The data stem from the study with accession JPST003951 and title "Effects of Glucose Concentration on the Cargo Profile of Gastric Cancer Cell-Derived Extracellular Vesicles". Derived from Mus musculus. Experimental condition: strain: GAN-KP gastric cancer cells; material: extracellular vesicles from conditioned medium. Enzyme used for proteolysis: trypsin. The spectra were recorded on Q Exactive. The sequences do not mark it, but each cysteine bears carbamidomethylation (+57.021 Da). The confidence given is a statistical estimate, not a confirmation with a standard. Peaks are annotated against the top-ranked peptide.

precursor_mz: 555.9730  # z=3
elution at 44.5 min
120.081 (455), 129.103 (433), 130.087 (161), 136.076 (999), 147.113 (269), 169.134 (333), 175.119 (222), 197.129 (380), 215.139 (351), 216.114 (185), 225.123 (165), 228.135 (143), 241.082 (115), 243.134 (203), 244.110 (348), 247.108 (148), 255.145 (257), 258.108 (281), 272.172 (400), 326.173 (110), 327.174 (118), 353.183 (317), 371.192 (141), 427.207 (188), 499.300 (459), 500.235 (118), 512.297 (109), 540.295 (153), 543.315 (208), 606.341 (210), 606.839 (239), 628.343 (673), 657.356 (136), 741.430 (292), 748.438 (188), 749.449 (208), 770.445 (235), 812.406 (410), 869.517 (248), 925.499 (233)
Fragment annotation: imm(F) (120.08); y1 (175.12); GGL internal (228.14); y2-NH3 (255.15); y2 (272.17); b4 (427.21); y4 (499.30); a5 (512.30); b5 (540.30); y5 (628.34); y6 (741.43); b9 (812.41); b10 (925.50)
Candidates, best first:
- AFAHITGGGLLENIPR [high]
Mods: none
Formula: C75H120N22O21
Error: -1.6 ppm
Intensity explained: 37%
Backbone bonds with an ion: 8 of 15
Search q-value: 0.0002
From protein: Trifunctional purine biosynthetic protein adenosine-3 (Gart, Q64737)
Species: Mus musculus
Observed mass: 1664.897 Da